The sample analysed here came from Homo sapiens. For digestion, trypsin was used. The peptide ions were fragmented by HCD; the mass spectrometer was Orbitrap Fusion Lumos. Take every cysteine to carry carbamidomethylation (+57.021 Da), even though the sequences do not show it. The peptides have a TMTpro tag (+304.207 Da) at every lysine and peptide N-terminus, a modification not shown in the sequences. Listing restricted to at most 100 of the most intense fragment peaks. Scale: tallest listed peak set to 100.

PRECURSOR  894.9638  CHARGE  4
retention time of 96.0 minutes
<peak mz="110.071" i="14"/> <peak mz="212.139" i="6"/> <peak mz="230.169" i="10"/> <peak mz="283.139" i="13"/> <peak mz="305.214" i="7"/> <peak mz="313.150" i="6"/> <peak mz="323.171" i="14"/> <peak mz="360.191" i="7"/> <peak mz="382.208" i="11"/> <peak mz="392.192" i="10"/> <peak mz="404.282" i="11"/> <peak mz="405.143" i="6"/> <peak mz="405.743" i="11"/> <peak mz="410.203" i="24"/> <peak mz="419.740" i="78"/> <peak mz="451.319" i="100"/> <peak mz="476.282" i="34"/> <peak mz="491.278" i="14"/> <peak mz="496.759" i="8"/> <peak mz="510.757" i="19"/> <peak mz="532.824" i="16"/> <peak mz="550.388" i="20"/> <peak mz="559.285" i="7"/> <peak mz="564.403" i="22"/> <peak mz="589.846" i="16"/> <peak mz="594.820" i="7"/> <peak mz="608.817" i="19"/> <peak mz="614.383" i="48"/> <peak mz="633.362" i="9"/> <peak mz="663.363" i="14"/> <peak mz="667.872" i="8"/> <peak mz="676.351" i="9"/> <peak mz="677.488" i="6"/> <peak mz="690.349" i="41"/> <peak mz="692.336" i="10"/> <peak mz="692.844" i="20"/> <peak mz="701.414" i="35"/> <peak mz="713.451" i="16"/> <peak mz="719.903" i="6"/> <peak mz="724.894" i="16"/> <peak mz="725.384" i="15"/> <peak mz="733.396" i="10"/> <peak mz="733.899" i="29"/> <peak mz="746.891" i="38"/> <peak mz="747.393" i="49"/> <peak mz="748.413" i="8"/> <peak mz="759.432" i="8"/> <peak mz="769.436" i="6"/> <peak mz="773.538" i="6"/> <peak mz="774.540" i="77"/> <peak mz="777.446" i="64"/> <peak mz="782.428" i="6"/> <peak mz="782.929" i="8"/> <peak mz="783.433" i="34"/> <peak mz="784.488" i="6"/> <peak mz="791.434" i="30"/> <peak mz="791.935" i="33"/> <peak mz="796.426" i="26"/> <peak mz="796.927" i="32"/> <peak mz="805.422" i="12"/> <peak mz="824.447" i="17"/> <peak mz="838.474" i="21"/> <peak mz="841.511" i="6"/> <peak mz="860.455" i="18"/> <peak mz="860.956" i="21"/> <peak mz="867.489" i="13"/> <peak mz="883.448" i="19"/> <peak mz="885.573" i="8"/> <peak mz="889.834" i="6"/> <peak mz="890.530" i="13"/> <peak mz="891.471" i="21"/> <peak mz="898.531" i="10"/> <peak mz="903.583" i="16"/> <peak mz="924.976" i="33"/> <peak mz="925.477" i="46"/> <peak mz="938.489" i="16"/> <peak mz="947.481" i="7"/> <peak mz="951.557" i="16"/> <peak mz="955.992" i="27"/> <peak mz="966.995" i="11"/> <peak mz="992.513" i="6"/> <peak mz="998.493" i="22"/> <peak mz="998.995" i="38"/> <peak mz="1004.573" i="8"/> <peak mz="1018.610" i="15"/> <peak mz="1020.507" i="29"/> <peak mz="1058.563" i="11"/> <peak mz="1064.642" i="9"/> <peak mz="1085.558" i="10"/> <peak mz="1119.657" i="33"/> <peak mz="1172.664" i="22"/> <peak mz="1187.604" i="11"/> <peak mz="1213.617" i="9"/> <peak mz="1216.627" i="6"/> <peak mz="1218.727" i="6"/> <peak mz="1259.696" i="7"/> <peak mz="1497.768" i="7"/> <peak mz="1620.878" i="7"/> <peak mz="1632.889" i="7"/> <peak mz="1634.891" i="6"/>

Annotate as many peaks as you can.
110.071 (immonium H), 283.139 (internal-PAN), 305.214 (cleaved tag), 313.150 (internal-PQS), 323.171 (internal-PPQ), 360.191 (internal-PVY), 404.282 (b1), 405.143 (internal-QEM(ox)), 410.203 (internal-PPQS), 451.319 (y1), 510.757 (b7++), 559.285 (b8++), 608.817 (b9++), 614.383 (y2), 663.363 (b4), 690.349 (b10++), 733.899 (y10-H2O++), 746.891 (b11++), 747.393 (b11++ iso1), 759.432 (y3-H2O), 777.446 (y3), 782.428 (y11-H2O++), 782.929 (y11-H2O++ iso1), 791.434 (y11++), 791.935 (y11++ iso1), 796.426 (b12++), 796.927 (b12++ iso1), 860.455 (b13++), 860.956 (b13++ iso1), 883.448 (b6), 890.530 (y4), 924.976 (b14++), 925.477 (b14++ iso1), 992.513 (a7), 998.493 (b15++), 998.995 (b15++ iso1), 1004.573 (y5), 1020.507 (b7), 1172.664 (y7), 1216.627 (b9), 1259.696 (y8)

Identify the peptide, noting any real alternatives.
VSGDYGHPVYIVQEM(ox)PPQSPANIYYK
Match confidence: 0.99
Runners-up: n/a

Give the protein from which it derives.
Ephrin-B1 (EFNB1, P98172), residues 320 to 345; the same sequence is also encoded elsewhere (other genes: 1).

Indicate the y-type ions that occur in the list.
y1, y2, y3, y4, y5, y7, y8 and y11.

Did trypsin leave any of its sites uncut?
The peptide contains none.